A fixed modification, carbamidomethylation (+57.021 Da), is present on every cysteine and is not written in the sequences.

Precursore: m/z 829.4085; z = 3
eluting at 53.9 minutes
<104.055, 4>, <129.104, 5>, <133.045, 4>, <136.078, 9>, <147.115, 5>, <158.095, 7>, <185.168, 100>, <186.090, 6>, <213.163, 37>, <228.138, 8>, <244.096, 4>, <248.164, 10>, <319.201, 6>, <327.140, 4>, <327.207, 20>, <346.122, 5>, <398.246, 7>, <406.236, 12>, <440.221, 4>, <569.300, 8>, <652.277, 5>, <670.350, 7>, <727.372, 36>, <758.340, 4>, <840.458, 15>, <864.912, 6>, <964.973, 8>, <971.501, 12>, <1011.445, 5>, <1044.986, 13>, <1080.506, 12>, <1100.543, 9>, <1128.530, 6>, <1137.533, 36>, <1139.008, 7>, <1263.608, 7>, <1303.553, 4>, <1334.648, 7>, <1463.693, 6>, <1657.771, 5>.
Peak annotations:
185.168 → a_2
213.163 → b_2
1137.533 → y_21++
727.372 → y_7
327.207 → b_3
840.458 → y_8
1044.986 → y_19++
1080.506 → y_20++
406.236 → y_4
971.501 → y_9
248.164 → y_2
136.078 → imm. Y
1100.543 → y_10
569.300 → y_5
228.138 → IN internal
964.973 → y_18++
1334.648 → y_12
670.350 → y_6
398.246 → b_4
1263.608 → y_11
158.095 → NA-CO internal
186.090 → NA internal
319.201 → y_3
1128.530 → y_21-H2O++
1463.693 → y_13
864.912 → y_16++
147.115 → y_1
346.122 → NAC internal
129.104 → y_1-H2O
1657.771 → y_15
104.055 → imm. M
133.045 → imm. C(cam)
Best candidate: VINACSIAGHEAYEMLGTYSATK
Confidence: 99%
Modified residues: only the fixed ones | Chemical formula: C107H168N28O36S2 | Precursor mass error: +16.8 ppm | Intensity explained: 92% | Cleavages seen: 19 of 22 | Measured neutral mass: 2485.204 Da

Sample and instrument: Experimental condition: material: bacterial cells; medium: meat simulation medium; time: exponential growth phase. The protease used was trypsin. Fragmentation was carried out by HCD, with Q Exactive HF-X as the instrument.